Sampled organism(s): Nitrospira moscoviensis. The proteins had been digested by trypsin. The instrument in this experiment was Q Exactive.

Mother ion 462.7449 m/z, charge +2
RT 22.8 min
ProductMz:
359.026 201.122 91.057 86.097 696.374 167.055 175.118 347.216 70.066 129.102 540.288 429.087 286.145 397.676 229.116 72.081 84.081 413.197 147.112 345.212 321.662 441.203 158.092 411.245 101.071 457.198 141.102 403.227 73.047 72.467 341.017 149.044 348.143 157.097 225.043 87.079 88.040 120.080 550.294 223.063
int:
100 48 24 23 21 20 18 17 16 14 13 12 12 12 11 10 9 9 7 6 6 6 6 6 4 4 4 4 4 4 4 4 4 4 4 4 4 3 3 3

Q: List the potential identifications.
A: DLGVEVHR
Confidence: 99%

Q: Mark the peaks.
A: a2 = 201.122, imm(L/I) = 86.097, y6 = 696.374, y1 = 175.118, y4 = 540.288, b3 = 286.145, b2 = 229.116, imm(V) = 72.081, y1-NH3 = 158.092, y3 = 411.245, a1 = 88.040

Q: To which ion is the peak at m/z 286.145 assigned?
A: Identity of m/z 286.145: b3 - the first 3 residues (DLG), charge 1+.

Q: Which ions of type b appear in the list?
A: b2 and b3.